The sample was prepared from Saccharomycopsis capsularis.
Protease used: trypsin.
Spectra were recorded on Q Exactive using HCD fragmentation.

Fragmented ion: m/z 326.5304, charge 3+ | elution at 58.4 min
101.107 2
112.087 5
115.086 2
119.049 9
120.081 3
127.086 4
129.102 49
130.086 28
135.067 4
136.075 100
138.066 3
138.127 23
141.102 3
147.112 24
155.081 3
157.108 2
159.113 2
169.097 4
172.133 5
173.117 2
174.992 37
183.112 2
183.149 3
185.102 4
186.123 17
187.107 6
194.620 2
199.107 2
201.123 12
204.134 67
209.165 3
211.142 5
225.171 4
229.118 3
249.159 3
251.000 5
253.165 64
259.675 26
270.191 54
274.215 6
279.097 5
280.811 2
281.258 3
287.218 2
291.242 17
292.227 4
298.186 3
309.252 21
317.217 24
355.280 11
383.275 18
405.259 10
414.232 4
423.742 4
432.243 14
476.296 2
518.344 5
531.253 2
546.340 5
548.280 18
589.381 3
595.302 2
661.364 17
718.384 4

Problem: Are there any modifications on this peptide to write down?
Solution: No modifications to list.

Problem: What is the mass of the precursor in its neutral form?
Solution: The neutral mass is 976.569 Da, from (m/z − 1.00728) × 3.

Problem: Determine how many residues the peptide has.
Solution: The peptide has 8 residues.

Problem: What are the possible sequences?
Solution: RLDYILGK
Conf.: 98%
Also possible: none

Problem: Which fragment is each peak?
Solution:
- y1+, 147.112
- y2+, 204.134
- y3+, 317.217
- y3++, 159.113
- b2+, 270.191
- b4+, 548.280
- b5+, 661.364
- y1-H2O+, 129.102
- y1-NH3+, 130.086
- y2-H2O+, 186.123
- y2-NH3+, 187.107
- b2-NH3+, 253.165
- b2-NH3++, 127.086
- b4-NH3+, 531.253
- int. LD-CO, 201.123
- int. LD, 229.118
- int. DY, 279.097
- K immonium, 101.107
- R-NH3 immonium, 112.087
- Y immonium, 136.075

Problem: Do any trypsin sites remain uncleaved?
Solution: 1, after R1.